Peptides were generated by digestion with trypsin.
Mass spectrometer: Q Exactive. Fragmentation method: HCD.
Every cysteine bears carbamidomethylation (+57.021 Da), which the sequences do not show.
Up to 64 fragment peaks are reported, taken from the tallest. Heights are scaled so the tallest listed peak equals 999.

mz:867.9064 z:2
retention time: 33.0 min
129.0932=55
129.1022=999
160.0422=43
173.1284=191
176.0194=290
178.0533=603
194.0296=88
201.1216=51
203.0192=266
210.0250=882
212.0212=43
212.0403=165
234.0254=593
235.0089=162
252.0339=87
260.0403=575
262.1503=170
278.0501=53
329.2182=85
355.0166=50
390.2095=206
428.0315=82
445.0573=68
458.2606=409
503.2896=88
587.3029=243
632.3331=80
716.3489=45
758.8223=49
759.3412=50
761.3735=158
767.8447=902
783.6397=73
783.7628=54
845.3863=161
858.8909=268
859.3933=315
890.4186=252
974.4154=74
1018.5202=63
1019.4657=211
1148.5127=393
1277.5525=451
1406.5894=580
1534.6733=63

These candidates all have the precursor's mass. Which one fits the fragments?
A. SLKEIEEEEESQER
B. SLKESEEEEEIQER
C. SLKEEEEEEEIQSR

C, i.e. SLKEEEEEEEIQSR. Matched fragment ions of the b and y series: 7 for A, 7 for B and 19 for C.

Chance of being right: 0.99
What each peak is:
173.13 → a2
201.12 → b2
262.15 → y2
329.22 → b3
390.21 → y3
458.26 → b4
503.29 → y4
587.30 → b5
632.33 → y5
716.35 → b6
759.34 → y12-NH3++
761.37 → y6
767.84 → y12++
845.39 → b7
858.89 → p-H2O++
859.39 → p-NH3++
890.42 → y7
974.42 → b8
1019.47 → y8
1148.51 → y9
1277.55 → y10
1406.59 → y11
1534.67 → y12